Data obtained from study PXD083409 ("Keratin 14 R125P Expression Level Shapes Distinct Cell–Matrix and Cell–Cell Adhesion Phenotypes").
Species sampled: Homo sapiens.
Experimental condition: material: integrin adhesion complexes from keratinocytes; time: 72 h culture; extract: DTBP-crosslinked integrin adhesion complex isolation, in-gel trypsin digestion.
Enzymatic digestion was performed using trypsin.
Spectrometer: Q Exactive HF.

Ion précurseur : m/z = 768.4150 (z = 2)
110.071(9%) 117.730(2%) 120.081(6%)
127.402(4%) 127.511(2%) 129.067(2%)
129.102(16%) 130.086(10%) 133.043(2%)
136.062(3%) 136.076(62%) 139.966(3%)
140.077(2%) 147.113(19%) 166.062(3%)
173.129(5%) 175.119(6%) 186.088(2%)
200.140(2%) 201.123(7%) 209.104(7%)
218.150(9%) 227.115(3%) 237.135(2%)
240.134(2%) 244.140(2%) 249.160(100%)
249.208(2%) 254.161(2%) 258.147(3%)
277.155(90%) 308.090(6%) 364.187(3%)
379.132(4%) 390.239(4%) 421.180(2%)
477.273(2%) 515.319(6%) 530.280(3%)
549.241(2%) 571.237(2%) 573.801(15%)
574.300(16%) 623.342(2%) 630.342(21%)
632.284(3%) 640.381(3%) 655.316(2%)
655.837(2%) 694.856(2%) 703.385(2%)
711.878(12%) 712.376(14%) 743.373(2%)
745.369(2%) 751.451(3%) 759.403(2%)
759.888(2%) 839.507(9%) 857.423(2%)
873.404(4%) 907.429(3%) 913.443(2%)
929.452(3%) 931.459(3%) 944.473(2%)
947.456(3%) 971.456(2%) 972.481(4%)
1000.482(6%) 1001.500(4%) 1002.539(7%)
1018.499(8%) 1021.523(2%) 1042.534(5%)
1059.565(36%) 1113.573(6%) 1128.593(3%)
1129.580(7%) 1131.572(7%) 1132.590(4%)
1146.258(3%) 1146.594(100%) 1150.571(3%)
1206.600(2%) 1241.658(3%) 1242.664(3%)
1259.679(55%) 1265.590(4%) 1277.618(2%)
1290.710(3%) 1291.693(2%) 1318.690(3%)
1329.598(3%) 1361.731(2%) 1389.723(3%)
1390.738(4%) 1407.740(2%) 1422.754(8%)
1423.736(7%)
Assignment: IYISGM(diox)APRPSLAK, 90%
Formula: C68H114N18O20S; Mass error: -1.5 ppm; Intensity explained: 78%; Bonds covered: 9 of 13; Source protein: Vitronectin (VTN, P04004); Taxon: Homo sapiens; Precursor neutral mass: 1534.815 Da; Order not shown by the fragments: A7-R9, P10-L12
What each peak is:
m/z 1146.594: y_11
m/z 249.160: a_2
m/z 277.155: b_2
m/z 136.076: imm Y
m/z 1259.679: y_12
m/z 1059.565: y_10
m/z 630.342: y_12++
m/z 147.113: y_1
m/z 129.102: y_1-H2O
m/z 574.300: y_11++ 13C
m/z 573.801: y_11++
m/z 712.376: y_13++ 13C
m/z 711.878: y_13++
m/z 130.086: y_1-NH3
m/z 839.507: y_8
m/z 218.150: y_2
m/z 1422.754: y_13
m/z 201.123: y_2-NH3
m/z 1002.539: y_9
m/z 1129.580: y_11-NH3
m/z 515.319: y_5
m/z 308.090: internal-SGM(diox)
m/z 1042.534: y_10-NH3
m/z 390.239: b_3
m/z 1390.738: b_13 13C
m/z 1128.593: y_11-H2O
m/z 364.187: internal-YIS
m/z 1242.664: y_12-NH3
m/z 1389.723: b_13
m/z 258.147: internal-ISG
m/z 1318.690: b_12
m/z 1241.658: y_12-H2O
m/z 530.280: y_10++
m/z 751.451: y_7-NH3
m/z 240.134: internal-ISG-H2O
m/z 759.403: precursor-H2O++
m/z 1361.731: a_13
m/z 477.273: b_4
m/z 200.140: y_2-H2O
m/z 1021.523: b_9
m/z 254.161: internal-PR